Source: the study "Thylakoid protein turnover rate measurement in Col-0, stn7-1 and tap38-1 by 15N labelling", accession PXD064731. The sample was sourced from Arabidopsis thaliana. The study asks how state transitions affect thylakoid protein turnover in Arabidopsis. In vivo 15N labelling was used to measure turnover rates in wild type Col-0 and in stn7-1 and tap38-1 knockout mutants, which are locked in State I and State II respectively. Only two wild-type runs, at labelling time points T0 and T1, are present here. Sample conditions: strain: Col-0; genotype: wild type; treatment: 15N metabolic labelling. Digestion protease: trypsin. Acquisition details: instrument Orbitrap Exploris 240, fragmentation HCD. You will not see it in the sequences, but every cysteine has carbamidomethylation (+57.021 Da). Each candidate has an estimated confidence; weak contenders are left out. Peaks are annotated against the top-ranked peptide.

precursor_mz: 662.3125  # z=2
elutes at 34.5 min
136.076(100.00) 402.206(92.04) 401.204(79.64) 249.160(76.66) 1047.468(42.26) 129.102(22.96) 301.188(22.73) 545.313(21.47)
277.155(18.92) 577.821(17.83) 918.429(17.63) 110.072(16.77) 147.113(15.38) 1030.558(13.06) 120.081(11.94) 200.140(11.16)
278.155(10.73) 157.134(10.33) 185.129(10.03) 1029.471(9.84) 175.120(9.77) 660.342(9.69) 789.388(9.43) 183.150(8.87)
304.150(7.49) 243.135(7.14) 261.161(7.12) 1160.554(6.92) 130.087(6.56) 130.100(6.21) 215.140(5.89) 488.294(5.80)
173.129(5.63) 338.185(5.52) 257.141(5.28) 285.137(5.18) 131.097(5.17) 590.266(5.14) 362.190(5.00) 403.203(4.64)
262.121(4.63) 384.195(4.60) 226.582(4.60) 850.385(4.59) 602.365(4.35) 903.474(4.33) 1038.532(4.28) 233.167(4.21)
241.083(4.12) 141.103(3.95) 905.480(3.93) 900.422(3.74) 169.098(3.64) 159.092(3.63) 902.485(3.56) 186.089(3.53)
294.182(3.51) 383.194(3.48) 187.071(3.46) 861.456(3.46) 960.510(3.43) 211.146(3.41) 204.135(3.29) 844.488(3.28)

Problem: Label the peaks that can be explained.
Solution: 147.11 (y1 +K), 278.16 (y2 +M), 488.29 (y4 +PL), 545.31 (y5 +G), 660.34 (y6 +D), 789.39 (y7 +E), 918.43 (y8 +E), 1047.47 (y9 +E), 1160.55 (y10 +L), 277.16 (b2 +YL), 129.10 (y1-H2O), 130.09 (y1-NH3), 900.42 (y8-H2O), 1029.47 (y9-H2O), 249.16 (a2), 183.15 (internal PL-CO), 211.15 (internal PL), 215.14 (internal LE-CO), 243.14 (internal LE), 383.19 (internal DGPL), 136.08 (imm(Y))

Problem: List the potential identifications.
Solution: {"YLEEEDGPLMK": "99%"}

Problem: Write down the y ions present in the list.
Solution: y1, y2, y4, y5, y6, y7, y8, y9 and y10.